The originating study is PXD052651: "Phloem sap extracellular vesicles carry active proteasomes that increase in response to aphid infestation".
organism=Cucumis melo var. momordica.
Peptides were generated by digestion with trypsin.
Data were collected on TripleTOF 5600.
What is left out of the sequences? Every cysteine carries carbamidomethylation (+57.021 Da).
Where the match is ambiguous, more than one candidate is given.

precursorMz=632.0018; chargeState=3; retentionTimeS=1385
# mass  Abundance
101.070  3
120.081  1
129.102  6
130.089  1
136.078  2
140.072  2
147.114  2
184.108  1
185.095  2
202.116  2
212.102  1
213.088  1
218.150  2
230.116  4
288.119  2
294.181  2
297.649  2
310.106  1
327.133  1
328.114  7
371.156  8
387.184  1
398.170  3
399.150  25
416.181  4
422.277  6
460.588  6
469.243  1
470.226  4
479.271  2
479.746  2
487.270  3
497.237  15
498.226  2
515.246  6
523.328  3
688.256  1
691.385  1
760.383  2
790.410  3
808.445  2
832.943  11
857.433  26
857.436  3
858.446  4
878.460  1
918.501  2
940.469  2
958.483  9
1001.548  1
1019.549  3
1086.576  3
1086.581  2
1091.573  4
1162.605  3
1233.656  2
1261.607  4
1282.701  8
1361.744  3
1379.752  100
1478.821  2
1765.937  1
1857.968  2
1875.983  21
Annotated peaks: 101.070 = a1 | 129.102 = y1-H2O | 130.089 = y1-NH3 | 147.114 = y1 | 202.116 = a2 | 212.102 = b2-H2O | 213.088 = b2-NH3 | 218.150 = y2 | 230.116 = b2 | 288.119 = TDA internal | 294.181 = VPP internal | 327.133 = b3-H2O | 328.114 = b3-NH3 | 387.184 = TDAV internal | 398.170 = b4-H2O | 399.150 = b4-NH3 | 416.181 = b4 | 422.277 = PPVK internal | 479.746 = y10++ | 497.237 = b5-H2O | 498.226 = b5-NH3 | 515.246 = b5 | 523.328 = PPVKT internal | 760.383 = y8 | 790.410 = b8-H2O | 832.943 = y17++ | 857.436 = y9 | 918.501 = b9-H2O | 940.469 = y10-H2O | 958.483 = y10 | 1019.549 = b10-H2O | 1086.581 = y11 | 1282.701 = y13 | 1361.744 = y14-H2O | 1379.752 = y14 | 1478.821 = y15 | 1765.937 = y18
Match: QTDAVPPVKTPEEAAAAAK, 0.99
Modifications: none
Chemical formula: C82H136N22O29
Calculated mass: 1892.9844 Da
Precursor error: -0.4 ppm
Explained intensity: 69%
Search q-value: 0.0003
Precursor neutral mass: 1892.984 Da
Residues the ladder does not order: D3-A4, P7-V8, E12-A17